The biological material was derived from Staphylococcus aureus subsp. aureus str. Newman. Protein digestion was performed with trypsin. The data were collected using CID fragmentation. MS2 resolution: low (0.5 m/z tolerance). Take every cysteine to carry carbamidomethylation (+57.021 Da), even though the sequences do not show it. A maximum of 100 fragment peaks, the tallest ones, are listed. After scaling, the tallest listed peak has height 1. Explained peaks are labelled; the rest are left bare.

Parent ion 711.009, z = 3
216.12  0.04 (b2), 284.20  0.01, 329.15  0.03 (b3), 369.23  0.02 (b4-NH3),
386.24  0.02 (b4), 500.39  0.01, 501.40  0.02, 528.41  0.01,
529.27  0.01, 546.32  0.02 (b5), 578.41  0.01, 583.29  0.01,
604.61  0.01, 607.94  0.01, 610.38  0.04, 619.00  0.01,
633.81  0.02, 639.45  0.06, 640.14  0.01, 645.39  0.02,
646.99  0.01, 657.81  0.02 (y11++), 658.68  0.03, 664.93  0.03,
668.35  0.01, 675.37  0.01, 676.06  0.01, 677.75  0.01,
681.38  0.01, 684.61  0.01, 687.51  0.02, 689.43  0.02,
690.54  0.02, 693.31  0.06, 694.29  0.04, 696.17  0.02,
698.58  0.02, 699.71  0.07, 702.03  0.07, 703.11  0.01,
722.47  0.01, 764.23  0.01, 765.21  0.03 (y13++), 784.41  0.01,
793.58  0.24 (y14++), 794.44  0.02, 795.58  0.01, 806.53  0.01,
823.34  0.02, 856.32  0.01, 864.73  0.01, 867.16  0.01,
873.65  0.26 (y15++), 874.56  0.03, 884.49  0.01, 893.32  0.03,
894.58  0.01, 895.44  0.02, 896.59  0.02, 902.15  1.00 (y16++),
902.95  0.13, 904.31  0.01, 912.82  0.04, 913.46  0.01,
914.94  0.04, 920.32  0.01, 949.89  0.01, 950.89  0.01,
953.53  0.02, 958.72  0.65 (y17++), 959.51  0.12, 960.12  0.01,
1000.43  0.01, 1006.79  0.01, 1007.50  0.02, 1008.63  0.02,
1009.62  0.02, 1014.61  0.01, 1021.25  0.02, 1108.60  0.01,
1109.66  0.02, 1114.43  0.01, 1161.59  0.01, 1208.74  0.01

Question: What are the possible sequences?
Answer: TNIGCGTITVNYDGENKFK
Reliability: confident, 99%

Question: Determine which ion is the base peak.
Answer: Identity of m/z 902.15: y16++ - the last 16 residues (GCGTITVNYDGENKFK), charge 2+.